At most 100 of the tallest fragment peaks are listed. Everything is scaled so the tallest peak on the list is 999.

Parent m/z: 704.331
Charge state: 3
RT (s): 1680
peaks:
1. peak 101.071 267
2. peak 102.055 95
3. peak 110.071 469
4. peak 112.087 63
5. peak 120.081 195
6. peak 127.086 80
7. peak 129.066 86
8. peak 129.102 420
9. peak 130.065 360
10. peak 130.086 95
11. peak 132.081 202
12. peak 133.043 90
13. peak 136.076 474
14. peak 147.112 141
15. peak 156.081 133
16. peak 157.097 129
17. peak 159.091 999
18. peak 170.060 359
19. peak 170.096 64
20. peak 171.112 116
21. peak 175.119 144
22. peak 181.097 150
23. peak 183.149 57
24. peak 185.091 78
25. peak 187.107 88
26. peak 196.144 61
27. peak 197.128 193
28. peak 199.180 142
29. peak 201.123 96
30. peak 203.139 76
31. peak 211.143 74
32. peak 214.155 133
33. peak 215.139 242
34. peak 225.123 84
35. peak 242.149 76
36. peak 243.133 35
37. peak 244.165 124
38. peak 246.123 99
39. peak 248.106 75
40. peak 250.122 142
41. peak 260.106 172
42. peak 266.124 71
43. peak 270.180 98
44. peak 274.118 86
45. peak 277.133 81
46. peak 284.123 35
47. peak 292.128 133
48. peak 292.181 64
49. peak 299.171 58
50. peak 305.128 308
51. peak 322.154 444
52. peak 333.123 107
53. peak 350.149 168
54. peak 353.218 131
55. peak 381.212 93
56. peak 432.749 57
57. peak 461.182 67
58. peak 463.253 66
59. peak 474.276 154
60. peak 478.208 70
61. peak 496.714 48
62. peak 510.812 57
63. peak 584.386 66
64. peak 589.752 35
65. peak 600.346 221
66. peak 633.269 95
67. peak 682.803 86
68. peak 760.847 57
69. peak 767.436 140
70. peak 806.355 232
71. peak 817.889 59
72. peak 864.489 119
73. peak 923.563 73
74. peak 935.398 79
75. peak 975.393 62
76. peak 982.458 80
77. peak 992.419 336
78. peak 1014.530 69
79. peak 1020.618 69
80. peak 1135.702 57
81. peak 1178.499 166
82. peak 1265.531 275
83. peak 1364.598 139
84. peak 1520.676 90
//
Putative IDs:
1. WYQIGVVSWGEGC[Carbamidomethyl]DRNGK | 0.99
Calculated mass: 2109.9691 Da; Backbone bonds with an ion: 11 of 17; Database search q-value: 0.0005; Precursor neutral mass: 2109.971 Da; Stretches of unproven order: W1-Y2, G5-V6, G12-D14, R15-G17
Fragment assignments:
  147.11 y_1
  474.28 y_4
  806.36 y_7
  935.40 y_8
  992.42 y_9
  496.71 y_9²⁺
  1178.50 y_10
  589.75 y_10²⁺
  1265.53 y_11
  633.27 y_11²⁺
  1364.60 y_12
  682.80 y_12²⁺
  1520.68 y_14
  760.85 y_14²⁺
  350.15 b_2
  478.21 b_3
  129.10 y_1-H2O
  130.09 y_1-NH3
  187.11 y_2-NH3
  975.39 y_9-NH3
  461.18 b_3-NH3
  322.15 a_2
  270.18 int. IGV
  299.17 int. QIG
  101.07 imm. Q
  102.06 imm. E
  112.09 imm. R-NH3
  133.04 imm. C(cam)
  136.08 imm. Y
  159.09 imm. W

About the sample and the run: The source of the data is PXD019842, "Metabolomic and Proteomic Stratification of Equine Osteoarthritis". This one is from Equus caballus. Sample conditions: material: synovial fluid; extract: ProteoMiner depleted. Enzyme used for proteolysis: trypsin. For these measurements the instrument was Q Exactive.